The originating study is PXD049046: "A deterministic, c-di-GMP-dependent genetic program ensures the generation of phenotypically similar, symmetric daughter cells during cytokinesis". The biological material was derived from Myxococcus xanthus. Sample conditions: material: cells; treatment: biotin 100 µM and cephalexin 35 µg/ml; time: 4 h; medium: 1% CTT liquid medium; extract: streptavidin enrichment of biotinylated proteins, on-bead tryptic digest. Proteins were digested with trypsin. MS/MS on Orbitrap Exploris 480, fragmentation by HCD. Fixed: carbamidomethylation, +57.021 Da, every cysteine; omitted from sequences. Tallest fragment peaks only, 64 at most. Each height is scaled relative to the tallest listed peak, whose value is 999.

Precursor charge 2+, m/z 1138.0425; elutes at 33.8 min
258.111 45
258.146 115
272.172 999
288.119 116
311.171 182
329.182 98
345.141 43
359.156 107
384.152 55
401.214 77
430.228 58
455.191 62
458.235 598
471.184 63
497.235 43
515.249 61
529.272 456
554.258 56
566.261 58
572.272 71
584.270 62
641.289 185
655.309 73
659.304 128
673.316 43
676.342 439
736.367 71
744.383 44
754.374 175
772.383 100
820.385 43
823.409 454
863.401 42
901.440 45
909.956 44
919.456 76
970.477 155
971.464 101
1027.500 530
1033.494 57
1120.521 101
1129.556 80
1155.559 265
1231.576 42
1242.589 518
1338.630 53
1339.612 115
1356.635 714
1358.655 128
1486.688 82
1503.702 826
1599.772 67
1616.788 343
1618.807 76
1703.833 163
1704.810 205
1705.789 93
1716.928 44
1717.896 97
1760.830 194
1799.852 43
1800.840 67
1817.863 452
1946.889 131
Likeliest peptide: AVSAEGGSLFNSQGFFFAGEPR
Assignment confidence: 0.99
Next best: none in contention
Precursor mass error: -0.0 ppm; Matched intensity: 84%; Source protein: Lipoprotein (MXAN_0522, Q1DEY2); Residues: 358-379; Organism: Myxococcus xanthus; Observed mass: 2274.070 Da; Residues whose order the peaks leave open: A1-S3, E5-G6, P21-R22
Fragment matches: 258.146: b3; 272.172: y2; 288.119: internal SAE; 311.171: b4-H2O; 329.182: b4; 345.141: internal SAEG; 401.214: y3; 458.235: y4; 497.235: b6-H2O; 515.249: b6; 529.272: y5; 554.258: b7-H2O; 572.272: b7; 641.289: b8-H2O; 659.304: b8; 676.342: y6; 754.374: b9-H2O; 772.383: b9; 823.409: y7; 901.440: b10-H2O; 919.456: b10; 970.477: y8; 1027.500: y9; 1033.494: b11; 1120.521: b12; 1155.559: y10; 1242.589: y11; 1338.630: y12-H2O; 1339.612: y12-NH3; 1356.635: y12; 1486.688: y13-NH3; 1503.702: y13; 1616.788: y14; 1703.833: y15; 1760.830: y16; 1799.852: b18-H2O; 1800.840: b18-NH3; 1817.863: b18; 1946.889: y18